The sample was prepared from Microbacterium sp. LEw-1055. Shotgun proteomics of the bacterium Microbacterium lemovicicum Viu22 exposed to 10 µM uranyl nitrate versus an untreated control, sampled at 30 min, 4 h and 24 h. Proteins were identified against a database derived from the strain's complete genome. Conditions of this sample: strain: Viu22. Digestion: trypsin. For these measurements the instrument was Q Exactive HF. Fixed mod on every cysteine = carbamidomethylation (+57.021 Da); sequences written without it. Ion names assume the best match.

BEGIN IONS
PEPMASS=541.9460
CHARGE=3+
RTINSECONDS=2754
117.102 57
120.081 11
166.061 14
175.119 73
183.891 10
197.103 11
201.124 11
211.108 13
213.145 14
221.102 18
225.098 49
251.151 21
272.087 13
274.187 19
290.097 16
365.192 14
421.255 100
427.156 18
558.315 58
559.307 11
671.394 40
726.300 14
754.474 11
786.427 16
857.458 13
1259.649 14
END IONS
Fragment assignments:
mz,ion
175.119,y1 +R
274.187,y2 +V
421.255,y3 +F
558.315,y4 +H
671.394,y5 +I
786.427,y6 +D
857.458,y7 +A
365.192,b3 +VQH
211.108,b2-NH3
197.103,internal HS-CO
225.098,internal HS
251.151,internal IH
272.087,internal SSD-H2O
290.097,internal SSD
427.156,internal HSSD
120.081,immonium F
Best candidate: VQHSSDLADIHFVR 99%
Formula: C71H110N22O22
Theoretical neutral mass: 1622.8165 Da
Error: -0.2 ppm
Intensity explained: 73%
Bonds covered: 8 of 13
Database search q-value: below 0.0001
Neutral mass: 1622.816 Da
Order taken from the database: V1-H3, S4-L7